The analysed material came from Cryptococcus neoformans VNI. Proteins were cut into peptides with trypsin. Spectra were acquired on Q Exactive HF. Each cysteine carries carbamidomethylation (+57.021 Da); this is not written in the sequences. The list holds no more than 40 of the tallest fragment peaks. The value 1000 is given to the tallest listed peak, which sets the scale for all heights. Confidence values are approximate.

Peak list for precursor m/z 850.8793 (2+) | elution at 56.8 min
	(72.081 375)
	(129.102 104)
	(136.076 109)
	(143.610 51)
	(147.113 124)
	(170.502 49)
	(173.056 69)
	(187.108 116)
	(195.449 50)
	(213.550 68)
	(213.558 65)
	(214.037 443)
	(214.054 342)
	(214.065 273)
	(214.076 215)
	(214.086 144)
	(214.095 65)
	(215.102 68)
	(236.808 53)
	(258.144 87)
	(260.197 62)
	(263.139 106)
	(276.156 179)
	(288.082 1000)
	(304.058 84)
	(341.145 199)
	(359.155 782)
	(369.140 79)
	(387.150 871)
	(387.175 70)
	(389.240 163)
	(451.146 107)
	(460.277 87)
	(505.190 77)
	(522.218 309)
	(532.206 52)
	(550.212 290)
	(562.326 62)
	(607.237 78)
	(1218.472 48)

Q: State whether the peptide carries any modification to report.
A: The answer is no.

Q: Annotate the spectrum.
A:
147.113: y1
276.156: y2
389.240: y3
460.277: y4
173.056: b2
288.082: b3
387.150: b4
550.212: b5
607.237: b6
129.102: y1-H2O
258.144: y2-H2O
369.140: b4-H2O
532.206: b5-H2O
359.155: a4
522.218: a5
187.108: int DV-CO
215.102: int DV
263.139: int VY
72.081: Imm-V
136.076: Imm-Y

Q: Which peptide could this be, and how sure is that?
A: GDDVYGEDTSTTALEK [0.99]

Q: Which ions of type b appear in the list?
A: b2, b3, b4, b5 and b6.